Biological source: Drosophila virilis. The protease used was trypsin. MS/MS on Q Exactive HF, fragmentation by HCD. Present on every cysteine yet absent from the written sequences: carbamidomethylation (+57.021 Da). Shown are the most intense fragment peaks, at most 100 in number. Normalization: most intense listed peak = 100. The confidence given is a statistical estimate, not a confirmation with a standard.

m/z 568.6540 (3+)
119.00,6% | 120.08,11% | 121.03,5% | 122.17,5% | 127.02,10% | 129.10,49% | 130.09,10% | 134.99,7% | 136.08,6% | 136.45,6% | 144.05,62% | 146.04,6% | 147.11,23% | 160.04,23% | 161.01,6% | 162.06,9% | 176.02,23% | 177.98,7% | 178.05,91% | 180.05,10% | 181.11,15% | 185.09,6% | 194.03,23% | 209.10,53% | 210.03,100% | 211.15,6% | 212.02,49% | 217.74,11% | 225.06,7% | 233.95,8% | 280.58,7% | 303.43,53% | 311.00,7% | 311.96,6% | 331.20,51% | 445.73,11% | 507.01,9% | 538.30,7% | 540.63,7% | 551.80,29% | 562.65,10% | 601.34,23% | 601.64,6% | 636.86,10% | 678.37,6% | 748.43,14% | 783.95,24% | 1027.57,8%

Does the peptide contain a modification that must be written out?
No reportable modification.

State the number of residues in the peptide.
Number of residues: 16.

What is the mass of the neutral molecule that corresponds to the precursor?
Subtract 1.00728 from the m/z and multiply the result by 3: 1702.940 Da.

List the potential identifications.
HALAERPDIVVATPSK, 99%

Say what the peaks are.
y1 (147.11), y3 (331.20), y14 2+ (748.43), y15 2+ (783.95), b2 (209.10), b6 (678.37), b8 2+ (445.73), b10 2+ (551.80), b11 2+ (601.34), b12 2+ (636.86), y1-H2O (129.10), y1-NH3 (130.09), a2 (181.11), precursor-H2O 3+ (562.65)